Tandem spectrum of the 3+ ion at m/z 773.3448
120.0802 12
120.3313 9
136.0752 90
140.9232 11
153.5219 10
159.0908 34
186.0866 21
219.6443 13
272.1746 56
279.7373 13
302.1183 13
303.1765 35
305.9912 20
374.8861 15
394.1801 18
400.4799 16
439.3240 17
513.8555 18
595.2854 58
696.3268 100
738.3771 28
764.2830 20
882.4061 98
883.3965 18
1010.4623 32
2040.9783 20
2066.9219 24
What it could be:
* WINDVEDSYGQQWTYEQR via the M+1 peak	0.90
Chemical formula: C103H141N27O35 | Explained intensity: 64% | Cleavages seen: 5 of 17 | From protein: Sodium/potassium-transporting ATPase subunit alpha-1 (ATP1A1, P05023) | Protein positions: 894-911 | Species: Homo sapiens | Stretches of unproven order: W1-Q11, Y15-E16, Q17-R18
Ions assigned: 136.0752 = imm. Y; 159.0908 = imm. W; 186.0866 = int GQ; 272.1746 = a2; 303.1765 = y2; 595.2854 = y4; 696.3268 = y5; 882.4061 = y6; 1010.4623 = y7

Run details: This sample is of Homo sapiens origin. Proteolysis was carried out with trypsin. Fragment ions were generated by HCD.